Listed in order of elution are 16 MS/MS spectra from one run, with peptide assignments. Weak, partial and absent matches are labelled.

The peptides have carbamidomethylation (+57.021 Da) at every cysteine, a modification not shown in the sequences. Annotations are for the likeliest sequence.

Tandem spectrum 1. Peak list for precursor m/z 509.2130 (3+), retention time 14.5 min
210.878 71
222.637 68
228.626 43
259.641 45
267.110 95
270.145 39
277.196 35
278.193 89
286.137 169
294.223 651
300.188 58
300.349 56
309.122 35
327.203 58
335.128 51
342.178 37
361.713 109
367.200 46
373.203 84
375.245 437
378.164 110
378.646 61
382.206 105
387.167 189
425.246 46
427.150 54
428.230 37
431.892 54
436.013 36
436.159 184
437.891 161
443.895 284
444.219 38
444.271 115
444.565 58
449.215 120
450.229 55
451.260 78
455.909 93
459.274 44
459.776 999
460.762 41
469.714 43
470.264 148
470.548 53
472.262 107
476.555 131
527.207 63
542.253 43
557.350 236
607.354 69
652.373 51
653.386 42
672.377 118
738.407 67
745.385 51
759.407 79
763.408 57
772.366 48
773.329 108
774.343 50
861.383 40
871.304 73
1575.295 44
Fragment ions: y3 = 375.245 | y5-H3PO4 = 557.350 | b7-H3PO4++ = 387.167 | b7++ = 436.159 | b5-H3PO4++ = 286.137 | p-H3PO4+++ = 476.555 | y6-H3PO4 = 672.377 | y4-H3PO4 = 444.271 | b7-H3PO4 = 773.329 | y2 = 278.193 | y7-H3PO4 = 759.407 | b7 = 871.304 | y4-H3PO4++ = 222.637 | b9-H3PO4++ = 527.207 | b6++ = 378.646 | b2 = 300.188 | b7-H2O++ = 427.150 | b5++ = 335.128 | b4-H3PO4++ = 228.626 | y4 = 542.253
Peptide call: HR[+6.0201]SS[+79.9663]DSDLS[+79.9663]PPR[+6.0201] - 60%; or HR[+6.0201]S[+79.9663]SDSDLS[+79.9663]PPR[+6.0201] - 35%
Positional isomers that this scan does not fully resolve.

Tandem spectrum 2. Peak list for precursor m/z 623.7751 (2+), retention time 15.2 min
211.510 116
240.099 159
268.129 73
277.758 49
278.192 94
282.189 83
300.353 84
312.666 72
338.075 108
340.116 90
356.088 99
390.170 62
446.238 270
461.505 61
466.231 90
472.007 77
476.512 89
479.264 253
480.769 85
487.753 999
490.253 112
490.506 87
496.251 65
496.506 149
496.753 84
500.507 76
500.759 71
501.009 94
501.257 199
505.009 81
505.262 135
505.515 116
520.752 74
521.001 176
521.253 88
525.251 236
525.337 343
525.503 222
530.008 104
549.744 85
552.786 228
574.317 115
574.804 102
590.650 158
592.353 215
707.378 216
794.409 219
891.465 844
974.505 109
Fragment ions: y9-H3PO4++ = 487.753 | y8 = 891.465 | y8++ = 446.238 | y4 = 479.264 | y7 = 794.409 | y6 = 707.378 | y5 = 592.353 | y9-H3PO4 = 974.505 | b3-H2O = 338.075 | b3 = 356.088 | y2 = 278.192
Peptide call: SST[+79.9663]PSDINSPR[+6.0201] - 70%; or S[+79.9663]STPSDINSPR[+6.0201] - 20%; or SS[+79.9663]TPSDINSPR[+6.0201] - 10%
Positional isomers that this scan does not fully resolve.

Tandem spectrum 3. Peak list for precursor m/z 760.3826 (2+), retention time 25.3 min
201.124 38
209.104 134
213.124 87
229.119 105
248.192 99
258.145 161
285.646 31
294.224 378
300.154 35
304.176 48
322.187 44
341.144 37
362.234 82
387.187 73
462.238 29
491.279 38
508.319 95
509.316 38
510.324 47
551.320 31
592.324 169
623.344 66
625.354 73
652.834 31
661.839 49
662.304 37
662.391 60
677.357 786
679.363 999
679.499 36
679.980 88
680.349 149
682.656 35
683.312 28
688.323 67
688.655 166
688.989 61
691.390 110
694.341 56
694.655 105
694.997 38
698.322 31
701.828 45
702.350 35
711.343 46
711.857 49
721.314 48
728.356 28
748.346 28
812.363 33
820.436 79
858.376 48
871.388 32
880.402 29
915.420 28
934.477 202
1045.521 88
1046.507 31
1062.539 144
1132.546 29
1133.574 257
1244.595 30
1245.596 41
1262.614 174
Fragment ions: y10 = 1133.574 | y8 = 934.477 | y11 = 1262.614 | y5 = 592.324 | b3 = 258.145 | y9 = 1062.539 | y6 = 691.390 | y2 = 248.192 | y3 = 362.234 | y7 = 820.436 | b4 = 387.187 | y11-NH3 = 1245.596 | y4 = 491.279 | int(ENP) = 341.144 | int(AVE) = 300.154
Peptide call: SAVEAQNEVTENPK[+4.0251] - 99%

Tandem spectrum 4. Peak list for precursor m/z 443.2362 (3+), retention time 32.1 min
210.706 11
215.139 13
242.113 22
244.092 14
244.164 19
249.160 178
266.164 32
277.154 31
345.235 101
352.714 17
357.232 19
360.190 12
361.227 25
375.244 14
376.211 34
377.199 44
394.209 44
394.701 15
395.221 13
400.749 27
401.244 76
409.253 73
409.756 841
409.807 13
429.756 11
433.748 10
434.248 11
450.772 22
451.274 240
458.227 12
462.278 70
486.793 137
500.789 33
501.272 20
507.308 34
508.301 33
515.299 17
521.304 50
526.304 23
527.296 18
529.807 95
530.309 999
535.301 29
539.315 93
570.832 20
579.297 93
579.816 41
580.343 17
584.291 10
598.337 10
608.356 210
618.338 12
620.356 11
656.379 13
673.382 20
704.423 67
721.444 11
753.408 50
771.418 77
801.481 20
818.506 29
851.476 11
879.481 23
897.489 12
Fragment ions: y10-H3PO4++ = 530.309 | y7++ = 409.756 | y8-H3PO4++ = 451.274 | y9-H3PO4++ = 486.793 | y10++ = 579.297 | y7-NH3++ = 401.244 | y4 = 462.278 | y6-NH3 = 704.423 | y7 = 818.506 | y7-H2O++ = 400.749 | y6++ = 361.227 | y7-NH3 = 801.481 | int(PPR[+6.0201]) = 357.232 | y6-NH3++ = 352.714 | y6 = 721.444
Peptide call: AVSAT[+79.9663]PPR[+6.0201]PPSR[+6.0201] - 99%

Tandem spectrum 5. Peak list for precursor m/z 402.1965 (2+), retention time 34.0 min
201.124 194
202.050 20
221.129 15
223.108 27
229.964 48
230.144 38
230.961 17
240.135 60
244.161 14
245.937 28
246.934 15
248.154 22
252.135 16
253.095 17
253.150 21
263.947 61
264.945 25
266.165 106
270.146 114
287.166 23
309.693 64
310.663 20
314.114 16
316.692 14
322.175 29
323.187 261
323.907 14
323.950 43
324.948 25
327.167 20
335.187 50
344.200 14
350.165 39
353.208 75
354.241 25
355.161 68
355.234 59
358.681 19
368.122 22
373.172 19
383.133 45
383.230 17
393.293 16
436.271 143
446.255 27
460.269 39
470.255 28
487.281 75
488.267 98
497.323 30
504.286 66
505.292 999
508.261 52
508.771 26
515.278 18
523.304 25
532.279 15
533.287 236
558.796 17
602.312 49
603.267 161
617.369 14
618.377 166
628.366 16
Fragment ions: y5-H3PO4 = 505.292 | y3 = 323.187 | b2 = 201.124 | y6-H3PO4 = 618.377 | y5 = 603.267 | y4 = 436.271 | b3-H3PO4 = 270.146 | y2 = 266.165 | p-H3PO4++ = 353.208 | y6-H3PO4++ = 309.693 | y6-NH3++ = 350.165 | y2-H2O = 248.154 | b3 = 368.122 | y5-H3PO4++ = 253.150 | y6++ = 358.681 | b4-H3PO4 = 383.230
Peptide call: SLS[+79.9663]LGDK[+4.0251] - 99%

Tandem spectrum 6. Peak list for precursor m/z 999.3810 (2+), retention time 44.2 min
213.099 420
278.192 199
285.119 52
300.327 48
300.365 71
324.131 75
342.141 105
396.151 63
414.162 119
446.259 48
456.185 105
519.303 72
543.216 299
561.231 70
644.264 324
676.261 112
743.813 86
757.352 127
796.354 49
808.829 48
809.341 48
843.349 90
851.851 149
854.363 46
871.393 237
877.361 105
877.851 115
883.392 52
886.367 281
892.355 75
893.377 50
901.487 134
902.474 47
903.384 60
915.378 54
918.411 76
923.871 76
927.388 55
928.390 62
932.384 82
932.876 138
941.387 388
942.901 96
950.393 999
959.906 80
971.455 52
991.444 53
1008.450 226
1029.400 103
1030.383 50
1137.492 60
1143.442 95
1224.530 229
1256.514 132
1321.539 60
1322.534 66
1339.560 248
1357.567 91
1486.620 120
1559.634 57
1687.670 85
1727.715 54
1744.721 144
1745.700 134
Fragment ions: p-H3PO4++ = 950.393 | y2 = 213.099 | y6 = 644.264 | y5 = 543.216 | y16-H3PO4++ = 886.367 | y12 = 1339.560 | y8 = 871.393 | y11 = 1224.530 | y9 = 1008.450 | y15++ = 851.851 | b17-H3PO4 = 1744.721 | b12-H3PO4 = 1256.514 | y7 = 757.352 | y13 = 1486.620 | b5-H3PO4 = 414.162 | b7-H3PO4 = 676.261 | y3 = 342.141 | y4 = 456.185 | b10-H3PO4 = 1029.400 | b11-H3PO4 = 1143.442 | b13-H3PO4 = 1357.567 | y13++ = 743.813 | y3-H2O = 324.131 | b6-H3PO4 = 561.231 | y12-NH3 = 1322.534 | y10 = 1137.492 | y12-H2O = 1321.539 | b4-H3PO4 = 285.119 | y8-NH3 = 854.363
Peptide call: AGS[+79.9663]SEFDSEHNLTSNEGH - 90%; or AGSS[+79.9663]EFDSEHNLTSNEGH - 10%
Positional isomers that this scan does not fully resolve.

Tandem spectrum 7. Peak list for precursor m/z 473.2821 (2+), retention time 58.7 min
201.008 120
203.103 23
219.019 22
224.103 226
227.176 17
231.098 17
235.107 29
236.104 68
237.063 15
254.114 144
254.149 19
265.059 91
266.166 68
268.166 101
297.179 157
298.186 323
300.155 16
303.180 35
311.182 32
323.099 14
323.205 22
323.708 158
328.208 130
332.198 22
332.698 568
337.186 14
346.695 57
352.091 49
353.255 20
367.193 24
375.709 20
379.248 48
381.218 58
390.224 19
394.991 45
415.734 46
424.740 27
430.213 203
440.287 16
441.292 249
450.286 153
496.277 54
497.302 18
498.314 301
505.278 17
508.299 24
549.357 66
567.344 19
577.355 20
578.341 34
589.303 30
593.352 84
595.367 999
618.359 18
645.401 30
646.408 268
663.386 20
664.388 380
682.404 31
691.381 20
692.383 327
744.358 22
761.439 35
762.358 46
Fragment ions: y6 = 646.408 | y6++ = 323.708 | y4 = 450.286 | y2 = 266.166 | y5 = 549.357 | b5 = 496.277 | y3 = 379.248 | b3 = 300.155
Peptide call: EGLPVALDK[+4.0251] - 75%

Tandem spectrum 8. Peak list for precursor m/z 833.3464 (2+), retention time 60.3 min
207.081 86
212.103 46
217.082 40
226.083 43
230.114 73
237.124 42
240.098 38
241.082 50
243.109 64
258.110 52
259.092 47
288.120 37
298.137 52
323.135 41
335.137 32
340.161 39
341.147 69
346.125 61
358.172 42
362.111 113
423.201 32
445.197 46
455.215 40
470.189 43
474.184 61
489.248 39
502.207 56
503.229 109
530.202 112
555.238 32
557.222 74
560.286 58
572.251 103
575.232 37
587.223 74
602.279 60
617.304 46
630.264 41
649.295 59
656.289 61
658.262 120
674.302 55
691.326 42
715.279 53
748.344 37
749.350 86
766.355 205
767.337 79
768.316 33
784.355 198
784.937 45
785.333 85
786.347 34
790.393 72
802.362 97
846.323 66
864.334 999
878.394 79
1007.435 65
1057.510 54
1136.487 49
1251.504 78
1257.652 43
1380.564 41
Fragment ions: y9 = 864.334 | y9-H3PO4 = 766.355 | p-H3PO4++ = 784.355 | int(PPS[+79.9663]) = 362.111 | int(PPS[+79.9663]PA) = 530.202 | y6 = 503.229 | y7-H3PO4 = 572.251 | b7 = 802.362 | y2 = 207.081 | b7-NH3 = 785.333 | int(PPS[+79.9663]PAG) = 587.223 | int(QT) = 230.114 | y9-H2O = 846.323 | int(SEEQ) = 474.184 | b6-H2O = 656.289 | int(SEE) = 346.125 | b6 = 674.302 | int(EQ) = 258.110 | b3-H2O = 298.137 | int(EE-H2O) = 241.082 | int(EE) = 259.092 | b4 = 445.197 | int(QT-H2O) = 212.103 | int(QTQ) = 358.172 | int(SE) = 217.082 | int(QTQ-H2O) = 340.161 | int(EQ-H2O) = 240.098 | y4 = 335.137 | b5-H2O = 555.238
Peptide call: VSEEQTQPPS[+79.9663]PAGAGM - 90%

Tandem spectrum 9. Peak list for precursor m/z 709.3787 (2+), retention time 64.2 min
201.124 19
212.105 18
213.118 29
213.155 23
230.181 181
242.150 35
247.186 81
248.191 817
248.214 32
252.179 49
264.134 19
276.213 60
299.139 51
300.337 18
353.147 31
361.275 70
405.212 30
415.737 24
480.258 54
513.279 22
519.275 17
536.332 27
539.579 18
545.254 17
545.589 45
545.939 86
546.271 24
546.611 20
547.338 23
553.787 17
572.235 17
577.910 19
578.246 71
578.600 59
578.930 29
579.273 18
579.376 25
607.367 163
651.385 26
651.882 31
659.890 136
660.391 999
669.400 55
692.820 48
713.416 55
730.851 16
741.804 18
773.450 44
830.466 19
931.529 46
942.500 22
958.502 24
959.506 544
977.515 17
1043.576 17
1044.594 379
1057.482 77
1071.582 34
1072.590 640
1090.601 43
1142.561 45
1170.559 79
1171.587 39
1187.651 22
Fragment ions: p-H3PO4++ = 660.391 | y2 = 248.191 | b10-H3PO4 = 1072.590 | b9-H3PO4 = 959.506 | y2-H2O = 230.181 | b5 = 607.367 | b10 = 1170.559 | b9 = 1057.482 | y3 = 361.275 | b2 = 276.213 | y7-H3PO4 = 713.416 | b9-H3PO4++ = 480.258 | b4 = 536.332 | a5 = 579.376 | b8-H3PO4++ = 415.737 | y5 = 547.338 | b8-H3PO4 = 830.466
Peptide call: R[+6.0201]IPYAPS[+79.9663]GEIPK[+4.0251] - 99%

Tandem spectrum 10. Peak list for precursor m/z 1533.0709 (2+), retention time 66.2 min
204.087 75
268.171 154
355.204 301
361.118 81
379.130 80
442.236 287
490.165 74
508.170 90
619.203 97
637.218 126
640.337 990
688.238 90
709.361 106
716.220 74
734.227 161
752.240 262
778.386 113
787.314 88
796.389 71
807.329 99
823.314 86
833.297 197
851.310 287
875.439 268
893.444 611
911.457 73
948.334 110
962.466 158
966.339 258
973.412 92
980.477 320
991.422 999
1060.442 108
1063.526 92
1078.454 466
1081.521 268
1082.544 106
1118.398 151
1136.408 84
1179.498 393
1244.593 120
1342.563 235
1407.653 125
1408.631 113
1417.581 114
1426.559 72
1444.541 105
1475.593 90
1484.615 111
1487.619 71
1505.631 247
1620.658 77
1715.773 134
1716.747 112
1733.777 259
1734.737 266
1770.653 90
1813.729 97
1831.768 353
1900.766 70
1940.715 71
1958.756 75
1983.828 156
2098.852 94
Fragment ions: y9 = 991.422 | y6 = 640.337 | y9-H3PO4 = 893.444 | y10 = 1078.454 | y11 = 1179.498 | y17 = 1831.768 | y10-H3PO4 = 980.477 | y3 = 355.204 | y4 = 442.236 | b8 = 851.310 | y11-H3PO4 = 1081.521 | b7 = 752.240 | y17-H3PO4 = 1733.777 | b9 = 966.339 | y13 = 1505.631 | y12 = 1342.563 | b8-H2O = 833.297 | b7-H2O = 734.227 | y2 = 268.171 | b6 = 637.218 | y13-H3PO4 = 1407.653 | y12-H3PO4 = 1244.593 | b9-H2O = 948.334 | y10-H2O = 1060.442 | y7-H3PO4 = 709.361 | y7 = 807.329 | y17-H2O = 1813.729 | b6-H2O = 619.203 | y9-H2O = 973.412 | b5 = 508.170 | b8-CH4SO = 787.314 | a8 = 823.314 | b11-H3PO4 = 1136.408 | b4-H2O = 361.118 | b4 = 379.130 | y14 = 1620.658 | b5-H2O = 490.165 | y13-H2O = 1487.619 | y8-H3PO4 = 796.389 | y18-H3PO4 = 1900.766
Peptide call: SGSM[+15.9949]EEDVDTS[+79.9663]PGGDYYTSPSS[+79.9663]PTSSSR[+6.0201] - 95%

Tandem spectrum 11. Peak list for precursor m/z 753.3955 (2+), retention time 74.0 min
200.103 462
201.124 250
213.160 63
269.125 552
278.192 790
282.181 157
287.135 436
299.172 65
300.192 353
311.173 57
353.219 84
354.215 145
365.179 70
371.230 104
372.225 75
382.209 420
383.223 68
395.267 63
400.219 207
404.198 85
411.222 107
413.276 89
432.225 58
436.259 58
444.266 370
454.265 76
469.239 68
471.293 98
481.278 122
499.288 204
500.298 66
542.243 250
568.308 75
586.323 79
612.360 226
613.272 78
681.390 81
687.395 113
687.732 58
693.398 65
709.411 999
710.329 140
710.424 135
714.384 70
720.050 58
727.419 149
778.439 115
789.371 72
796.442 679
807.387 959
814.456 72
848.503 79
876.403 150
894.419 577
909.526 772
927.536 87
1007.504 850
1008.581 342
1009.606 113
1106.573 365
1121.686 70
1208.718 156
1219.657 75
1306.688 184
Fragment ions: y7-H3PO4 = 709.411 | y7 = 807.387 | y9 = 1007.504 | y2 = 278.192 | y9-H3PO4 = 909.526 | y8 = 894.419 | b3-H2O = 269.125 | b2 = 200.103 | b3 = 287.135 | b4-H2O = 382.209 | y4-H3PO4 = 444.266 | y10 = 1106.573 | int(SLV) = 300.192 | int(SL) = 201.124 | y4 = 542.243 | b4 = 400.219 | b5 = 499.288 | y12 = 1306.688 | int(SLV-H2O) = 282.181 | y12-H3PO4 = 1208.718 | y8-H2O = 876.403 | y6 = 710.329 | b5-H2O = 481.278 | a5 = 471.293 | int(SLVI) = 413.276 | y7++ = 404.198 | b7-H2O = 681.390 | y11 = 1219.657 | a4 = 372.225 | y7-H2O = 789.371 | y11-H3PO4 = 1121.686 | int(LV) = 213.160
Peptide call: AQSLVISPPAPS[+79.9663]PR[+6.0201] - 99%

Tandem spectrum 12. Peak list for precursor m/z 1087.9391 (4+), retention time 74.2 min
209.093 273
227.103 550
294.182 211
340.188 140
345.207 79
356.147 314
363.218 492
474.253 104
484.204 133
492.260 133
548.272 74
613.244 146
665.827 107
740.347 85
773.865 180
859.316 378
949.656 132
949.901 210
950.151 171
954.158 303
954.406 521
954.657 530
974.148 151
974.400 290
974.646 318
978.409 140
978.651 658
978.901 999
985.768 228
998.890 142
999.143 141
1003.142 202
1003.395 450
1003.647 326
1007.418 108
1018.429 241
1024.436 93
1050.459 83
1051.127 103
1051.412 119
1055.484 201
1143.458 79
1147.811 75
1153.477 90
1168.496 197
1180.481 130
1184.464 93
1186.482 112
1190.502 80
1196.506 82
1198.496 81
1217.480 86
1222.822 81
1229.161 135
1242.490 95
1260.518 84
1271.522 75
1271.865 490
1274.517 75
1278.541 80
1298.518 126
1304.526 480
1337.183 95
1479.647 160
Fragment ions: b2 = 227.103 | y3 = 363.218 | y33++++ 13C = 1003.395 | y33++++ 13C2 = 1003.647 | b2-H2O = 209.093 | y33++++ = 1003.142 | y14-H3PO4++ = 773.865 | b3 = 340.188 | y4 = 492.260 | b10-H2O = 1180.481 | y12-H3PO4++ = 665.827 | y4-H2O = 474.253 | y33+++ = 1337.183 | b10 = 1198.496 | y3-H2O = 345.207 | b5-H2O = 548.272
Peptide call: EPIPEEQEMDFR[+6.0201]PVDEGEECS[+79.9663]DSEGS[+79.9663]HNEEAK[+4.0251]EPDK[+4.0251] - 50%; or EPIPEEQEMDFR[+6.0201]PVDEGEECS[+79.9663]DS[+79.9663]EGSHNEEAK[+4.0251]EPDK[+4.0251] - 5%; or EPIPEEQEMDFR[+6.0201]PVDEGEECSDS[+79.9663]EGS[+79.9663]HNEEAK[+4.0251]EPDK[+4.0251] - 5%
Positional isomers that this scan does not fully resolve.

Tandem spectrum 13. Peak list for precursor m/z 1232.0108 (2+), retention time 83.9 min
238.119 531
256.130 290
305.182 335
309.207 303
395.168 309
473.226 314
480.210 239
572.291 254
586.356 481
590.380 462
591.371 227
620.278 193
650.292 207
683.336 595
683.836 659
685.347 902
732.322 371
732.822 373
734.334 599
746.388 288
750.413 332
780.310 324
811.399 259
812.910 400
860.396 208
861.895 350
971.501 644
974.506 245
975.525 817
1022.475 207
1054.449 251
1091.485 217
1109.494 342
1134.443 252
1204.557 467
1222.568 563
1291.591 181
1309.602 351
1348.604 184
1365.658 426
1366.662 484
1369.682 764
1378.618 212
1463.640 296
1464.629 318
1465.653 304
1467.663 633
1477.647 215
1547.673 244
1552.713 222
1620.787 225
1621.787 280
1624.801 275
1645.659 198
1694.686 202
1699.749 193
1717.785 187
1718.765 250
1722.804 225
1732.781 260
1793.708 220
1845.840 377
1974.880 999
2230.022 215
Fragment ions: b4 = 473.226 | y3-H3PO4 = 256.130 | b5 = 572.291 | y10-H2O = 1054.449 | y15-H3PO4 = 1547.673 | b16 = 1793.708 | y16-H3PO4 = 1694.686 | y15 = 1645.659
Peptide call: TLEEVVM[+15.9949]AEEEDEGTDR[+6.0201]PGS[+79.9663]PA - 70%

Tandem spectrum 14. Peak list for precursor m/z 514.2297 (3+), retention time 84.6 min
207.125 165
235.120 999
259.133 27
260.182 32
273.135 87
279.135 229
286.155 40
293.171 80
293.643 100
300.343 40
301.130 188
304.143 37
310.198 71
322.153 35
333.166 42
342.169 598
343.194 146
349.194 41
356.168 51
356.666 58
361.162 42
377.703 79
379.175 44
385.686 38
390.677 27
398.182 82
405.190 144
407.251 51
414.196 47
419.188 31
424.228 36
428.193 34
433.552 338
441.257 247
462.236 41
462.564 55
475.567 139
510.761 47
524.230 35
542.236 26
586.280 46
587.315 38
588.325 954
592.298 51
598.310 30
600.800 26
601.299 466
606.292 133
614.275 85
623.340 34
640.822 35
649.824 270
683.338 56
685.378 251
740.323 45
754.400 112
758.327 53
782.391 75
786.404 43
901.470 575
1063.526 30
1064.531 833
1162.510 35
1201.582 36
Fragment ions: int(PH) = 235.120 | y4 = 588.325 | y8-H3PO4 = 1064.531 | y7-H3PO4 = 901.470 | y9-H3PO4++ = 601.299 | y10-H3PO4++ = 649.824 | y5 = 685.378 | y3 = 441.257 | y2 = 279.135 | int(HY) = 301.130 | int(PH-CO) = 207.125 | y5++ = 343.194 | y6-H3PO4 = 754.400 | int(HY-CO) = 273.135 | int(PHY) = 398.182 | y6-H3PO4++ = 377.703 | int(FR[+6.0201]) = 310.198 | b7-H3PO4 = 758.327 | int(PFR[+6.0201]) = 407.251 | b4 = 379.175 | b4-H2O = 361.162 | y4-NH3++ = 286.155 | int(SPH-H2O) = 304.143 | y9-H3PO4 = 1201.582 | y3-NH3 = 424.228 | y8 = 1162.510 | int(SPH) = 322.153 | b5-H2O = 524.230 | b8-H3PO4++ = 428.193 | int(R[+6.0201]P) = 260.182 | b5 = 542.236
Peptide call: GSPHYFS[+79.9663]PFR[+6.0201]PY - 99%

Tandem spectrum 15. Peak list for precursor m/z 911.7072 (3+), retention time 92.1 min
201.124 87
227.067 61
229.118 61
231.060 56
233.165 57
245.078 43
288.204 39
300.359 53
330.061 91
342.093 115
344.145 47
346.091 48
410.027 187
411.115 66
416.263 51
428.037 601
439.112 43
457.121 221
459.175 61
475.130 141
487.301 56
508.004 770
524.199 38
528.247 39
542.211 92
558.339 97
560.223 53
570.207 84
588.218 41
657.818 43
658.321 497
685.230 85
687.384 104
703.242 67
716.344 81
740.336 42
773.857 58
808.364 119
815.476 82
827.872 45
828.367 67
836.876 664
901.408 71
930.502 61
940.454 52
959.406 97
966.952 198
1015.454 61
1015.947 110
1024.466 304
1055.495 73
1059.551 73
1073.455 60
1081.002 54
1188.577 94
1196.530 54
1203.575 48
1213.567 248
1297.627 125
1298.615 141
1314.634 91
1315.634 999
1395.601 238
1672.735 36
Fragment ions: y15-H3PO4++ = 836.876 | y18-H3PO4++ = 1024.466 | b4-H2O = 457.121 | y17-H3PO4++ = 966.952 | b4 = 475.130 | y14-H3PO4++ = 808.364 | b3-H2O = 342.093 | y17++ = 1015.947 | y6 = 687.384 | y5 = 558.339 | y16++ = 959.406 | y10 = 1188.577 | b6-H2O = 685.230 | b5-H2O = 570.207 | y7 = 815.476 | y12++ = 716.344 | y9 = 1059.551 | b6 = 703.242 | y8 = 930.502 | int(DDDI) = 459.175 | b2-H2O = 227.067 | y18++ = 1073.455 | y13++ = 773.857 | y4 = 487.301 | y19-H3PO4++ = 1081.002 | a5 = 560.223 | y3 = 416.263 | int(DDD) = 346.091 | int(DDI) = 344.145 | b2 = 245.078 | b5 = 588.218 | y2 = 288.204 | y15-H3PO4 = 1672.735
Peptide call: EDDDIDLFGS[+79.9663]DNEEEDKEAAQLR - 99%

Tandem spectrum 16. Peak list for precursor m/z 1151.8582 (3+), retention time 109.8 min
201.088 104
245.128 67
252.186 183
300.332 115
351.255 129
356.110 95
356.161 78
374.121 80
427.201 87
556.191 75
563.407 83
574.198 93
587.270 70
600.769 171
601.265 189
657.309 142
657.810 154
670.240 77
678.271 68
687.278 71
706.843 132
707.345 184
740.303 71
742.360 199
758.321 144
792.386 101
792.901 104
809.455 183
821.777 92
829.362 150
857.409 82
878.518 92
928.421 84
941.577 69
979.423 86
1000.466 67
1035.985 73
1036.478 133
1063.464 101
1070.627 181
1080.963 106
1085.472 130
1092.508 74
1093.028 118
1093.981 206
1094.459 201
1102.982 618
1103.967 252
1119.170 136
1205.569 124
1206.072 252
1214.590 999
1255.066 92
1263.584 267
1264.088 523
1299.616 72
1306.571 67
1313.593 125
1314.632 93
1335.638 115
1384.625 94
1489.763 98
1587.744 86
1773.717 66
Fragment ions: y22-H3PO4++ = 1214.590 | y23-H3PO4++ = 1264.088 | y22++ = 1263.584 | y8 = 809.455 | y10 = 1070.627 | b8 = 829.362 | b7 = 758.321 | y19-H3PO4++ 13C = 1036.478 | b2 = 201.088 | int(EED-H2O) = 356.110 | b5 = 574.198 | y22-NH3++ = 1255.066 | b9 = 928.421 | int(EED) = 374.121 | b5-H2O = 556.191 | y20-H3PO4++ = 1092.508 | y19-H3PO4++ = 1035.985 | y24-H3PO4++ = 1299.616 | b7-H2O = 740.303 | b6 = 687.278 | y9 = 941.577 | y18-H3PO4++ = 1000.466
Peptide call: AEEEDLAAVPFLAS[+79.9663]DNEEEEDEK[+4.0251]GNSGSLIR[+6.0201] - 90%

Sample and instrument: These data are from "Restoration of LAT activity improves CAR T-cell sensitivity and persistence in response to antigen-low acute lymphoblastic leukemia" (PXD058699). Origin (species): Homo sapiens. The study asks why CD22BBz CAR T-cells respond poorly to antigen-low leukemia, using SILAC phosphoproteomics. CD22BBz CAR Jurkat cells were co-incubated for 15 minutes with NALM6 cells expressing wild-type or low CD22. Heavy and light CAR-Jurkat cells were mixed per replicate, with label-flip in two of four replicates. Conditions of this sample: strain: Jurkat (CD22BBz CAR clone) co-incubated with NALM6; material: cells; time: 15 min co-incubation; extract: phosphopeptides (TiO2 and Fe-NTA enrichment); fraction: high pH fraction 6. Digestion of the proteins employed trypsin. Measured on Q Exactive HF-X (HCD).